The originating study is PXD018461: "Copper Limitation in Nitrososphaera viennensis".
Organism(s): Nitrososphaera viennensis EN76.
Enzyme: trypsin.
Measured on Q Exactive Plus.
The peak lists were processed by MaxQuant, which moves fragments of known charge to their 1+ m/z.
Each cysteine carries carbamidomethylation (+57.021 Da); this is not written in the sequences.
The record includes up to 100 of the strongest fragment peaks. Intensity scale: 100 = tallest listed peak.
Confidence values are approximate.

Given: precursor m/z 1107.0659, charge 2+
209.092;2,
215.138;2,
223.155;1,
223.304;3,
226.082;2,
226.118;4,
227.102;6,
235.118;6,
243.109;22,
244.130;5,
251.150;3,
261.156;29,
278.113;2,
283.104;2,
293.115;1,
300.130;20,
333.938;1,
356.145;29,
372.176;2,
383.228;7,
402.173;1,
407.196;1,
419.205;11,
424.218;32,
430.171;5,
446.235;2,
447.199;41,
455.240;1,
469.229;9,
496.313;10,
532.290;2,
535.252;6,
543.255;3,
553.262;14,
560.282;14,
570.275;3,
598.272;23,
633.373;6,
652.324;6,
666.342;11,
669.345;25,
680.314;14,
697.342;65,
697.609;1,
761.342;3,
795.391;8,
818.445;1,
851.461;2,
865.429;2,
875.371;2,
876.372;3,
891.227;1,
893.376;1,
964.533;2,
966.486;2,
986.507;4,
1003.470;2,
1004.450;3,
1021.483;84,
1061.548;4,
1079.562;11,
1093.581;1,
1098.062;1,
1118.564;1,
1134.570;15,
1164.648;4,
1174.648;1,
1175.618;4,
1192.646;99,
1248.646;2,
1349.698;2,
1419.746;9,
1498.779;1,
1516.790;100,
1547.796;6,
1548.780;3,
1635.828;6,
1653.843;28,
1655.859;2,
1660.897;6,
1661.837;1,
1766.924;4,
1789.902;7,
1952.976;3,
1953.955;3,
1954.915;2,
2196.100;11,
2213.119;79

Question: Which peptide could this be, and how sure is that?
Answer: NQGFIHPATLIPEELEYNK
ID confidence: confident

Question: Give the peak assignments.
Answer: 261.156 -> y2, 424.218 -> y3, 553.262 -> y4, 666.342 -> y5, 795.391 -> y6, 1021.483 -> y8, 1134.570 -> y9, 1419.746 -> y12, 1516.790 -> y13, 1653.843 -> y14, 1766.924 -> y15, 243.109 -> b2, 300.130 -> b3, 447.199 -> b4, 560.282 -> b5, 697.342 -> b6, 865.429 -> b8, 966.486 -> b9, 1079.562 -> b10, 1192.646 -> b11, 1547.796 -> b14, 1789.902 -> b16, 1952.976 -> b17, 244.130 -> y2-NH3, 407.196 -> y3-NH3, 535.252 -> y4-H2O, 1003.470 -> y8-H2O, 1004.450 -> y8-NH3, 1498.779 -> y13-H2O, 1635.828 -> y14-H2O, 226.082 -> b2-NH3, 283.104 -> b3-NH3, 430.171 -> b4-NH3, 543.255 -> b5-NH3, 680.314 -> b6-NH3, 1061.548 -> b10-H2O, 1174.648 -> b11-H2O, 1175.618 -> b11-NH3, 419.205 -> a4, 532.290 -> a5, 669.345 -> a6, 1164.648 -> a11, 1098.062 -> p-H2O²⁺, 2213.119 -> p, 209.092 -> internal-PE-H2O, 215.138 -> internal-TL, 223.155 -> internal-IH-CO, 227.102 -> internal-PE, 235.118 -> internal-HP, 251.150 -> internal-IH, 278.113 -> internal-YN, 293.115 -> internal-EY, 356.145 -> internal-PEE, 372.176 -> internal-EEL, 383.228 -> internal-PATL, 455.240 -> internal-GFIH, 469.229 -> internal-IPEE, 496.313 -> internal-PATLI, 598.272 -> internal-PEELE

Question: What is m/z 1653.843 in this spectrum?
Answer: At m/z 1653.843: y14, corresponding to the last 14 residues (HPATLIPEELEYNK), charge 1+.